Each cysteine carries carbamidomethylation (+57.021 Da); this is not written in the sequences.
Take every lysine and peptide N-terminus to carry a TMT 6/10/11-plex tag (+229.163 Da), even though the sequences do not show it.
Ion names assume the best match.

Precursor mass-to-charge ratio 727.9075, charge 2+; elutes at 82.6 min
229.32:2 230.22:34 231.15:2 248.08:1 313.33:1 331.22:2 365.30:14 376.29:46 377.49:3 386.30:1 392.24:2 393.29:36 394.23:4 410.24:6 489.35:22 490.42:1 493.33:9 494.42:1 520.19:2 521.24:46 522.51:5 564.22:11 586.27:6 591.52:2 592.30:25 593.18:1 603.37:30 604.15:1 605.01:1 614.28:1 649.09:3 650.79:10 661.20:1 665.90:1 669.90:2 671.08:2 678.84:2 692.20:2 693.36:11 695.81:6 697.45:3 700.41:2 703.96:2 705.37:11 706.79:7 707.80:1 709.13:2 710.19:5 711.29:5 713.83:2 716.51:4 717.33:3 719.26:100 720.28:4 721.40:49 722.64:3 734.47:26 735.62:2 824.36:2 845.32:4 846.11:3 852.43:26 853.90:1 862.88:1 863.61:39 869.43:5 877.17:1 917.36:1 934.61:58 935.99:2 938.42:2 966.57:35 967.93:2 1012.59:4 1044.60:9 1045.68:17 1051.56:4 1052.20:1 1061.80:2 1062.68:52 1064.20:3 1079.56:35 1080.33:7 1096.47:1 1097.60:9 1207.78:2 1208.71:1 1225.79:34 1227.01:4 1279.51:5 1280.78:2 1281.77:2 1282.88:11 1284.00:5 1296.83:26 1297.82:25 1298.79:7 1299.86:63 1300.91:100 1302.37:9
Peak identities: 365.30 = a1+, 376.29 = y1+, 377.49 = y1+ M+1, 393.29 = b1+, 394.23 = b1+ M+1, 489.35 = y2+, 490.42 = y2+ M+1, 493.33 = a2+, 521.24 = b2+, 564.22 = a3+, 592.30 = b3+, 593.18 = b3+ M+1, 603.37 = y3+, 693.36 = a4+, 716.51 = y4-H2O+, 719.26 = precursor-H2O++, 721.40 = b4+, 734.47 = y4+, 735.62 = y4+ M+1, 852.43 = b5+, 863.61 = y5+, 934.61 = y6+, 966.57 = b6+, 1044.60 = y7-H2O+, 1051.56 = a7+, 1062.68 = y7+, 1079.56 = b7+
Peptide call: YQAEMNLK
How sure: 0.99
Other possibilities: nothing close
Formula: C59[13C]8H109N13[15N]2O18S
Monoisotopic mass: 1453.8005 Da
Mass error: -0.0 ppm
Intensity explained: 57%
Source protein: 60S ribosomal protein RL27 (PAPYR_1098, A0ABQ8UVH3)
Position in protein: 84-91
Residues the ladder does not order: none

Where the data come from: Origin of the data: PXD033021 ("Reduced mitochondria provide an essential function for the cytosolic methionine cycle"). This sample is of Paratrimastix pyriformis origin. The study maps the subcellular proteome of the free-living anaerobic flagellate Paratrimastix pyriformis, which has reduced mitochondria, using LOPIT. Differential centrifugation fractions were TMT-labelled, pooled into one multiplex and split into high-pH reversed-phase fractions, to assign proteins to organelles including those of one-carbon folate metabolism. enzyme=trypsin. MS instrument: Orbitrap Fusion | fragmentation: CID. Fragment masses are of low resolution, good to about 0.5 m/z.